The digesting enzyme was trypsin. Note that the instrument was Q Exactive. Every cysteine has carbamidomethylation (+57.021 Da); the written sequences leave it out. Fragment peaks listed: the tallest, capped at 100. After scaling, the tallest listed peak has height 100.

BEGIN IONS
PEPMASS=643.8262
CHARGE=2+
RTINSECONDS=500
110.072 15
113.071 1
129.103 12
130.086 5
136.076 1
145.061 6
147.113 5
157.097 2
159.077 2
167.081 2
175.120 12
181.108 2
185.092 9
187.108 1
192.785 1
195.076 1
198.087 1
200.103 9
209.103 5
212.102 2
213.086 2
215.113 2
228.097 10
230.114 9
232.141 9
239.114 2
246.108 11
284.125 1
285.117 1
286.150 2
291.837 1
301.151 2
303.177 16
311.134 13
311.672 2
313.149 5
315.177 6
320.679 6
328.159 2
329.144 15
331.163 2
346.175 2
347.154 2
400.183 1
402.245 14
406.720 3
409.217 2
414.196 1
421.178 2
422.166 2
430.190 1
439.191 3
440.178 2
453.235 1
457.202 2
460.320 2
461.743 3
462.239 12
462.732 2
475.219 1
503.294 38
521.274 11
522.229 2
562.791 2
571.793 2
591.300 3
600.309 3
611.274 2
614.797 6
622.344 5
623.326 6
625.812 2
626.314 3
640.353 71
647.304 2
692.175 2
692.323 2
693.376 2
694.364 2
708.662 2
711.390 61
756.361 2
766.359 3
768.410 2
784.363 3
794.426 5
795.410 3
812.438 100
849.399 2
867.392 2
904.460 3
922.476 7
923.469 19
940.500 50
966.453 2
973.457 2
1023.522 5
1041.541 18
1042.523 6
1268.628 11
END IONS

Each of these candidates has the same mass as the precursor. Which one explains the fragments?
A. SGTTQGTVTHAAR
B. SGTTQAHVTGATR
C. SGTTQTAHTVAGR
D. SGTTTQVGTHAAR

Answer: C, SGTTQTAHTVAGR.

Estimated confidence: 0.99
Ion assignments: immonium H at 110.072, b2 at 145.061, int. GT at 159.077, y1 at 175.120, int. AH-28 at 181.108, int. AH at 209.103, int. TQ-18 at 212.102, y2-17 at 215.113, b3-18 at 228.097, int. TQ at 230.114, y2 at 232.141, int. HT at 239.114, b3 at 246.108, y3-17 at 286.150, int. QTA at 301.151, y3 at 303.177, y6-18^2 at 311.672, int. TTQ-18 at 313.149, y6^2 at 320.679, b4-18 at 329.144, int. TTQ at 331.163, b4 at 347.154, y4 at 402.245, y8^2 at 406.720, int. AHTV at 409.217, b5-18 at 457.202, y9-18^2 at 461.743, y9-17^2 at 462.239, b5 at 475.219, y5 at 503.294, y10^2 at 521.274, y11-18^2 at 562.791, y11^2 at 571.793, y12-18^2 at 591.300, y12^2 at 600.309, y6-18 at 622.344, y6-17 at 623.326, y6 at 640.353, b7 at 647.304, y7-18 at 693.376, y7-17 at 694.364, y7 at 711.390, a8 at 756.361, b8-18 at 766.359, b8 at 784.363, y8-18 at 794.426, y8-17 at 795.410, y8 at 812.438, b9-18 at 867.392, y9-18 at 922.476, y9-17 at 923.469, y9 at 940.500, b10-18 at 966.453, y10-18 at 1023.522, y10 at 1041.541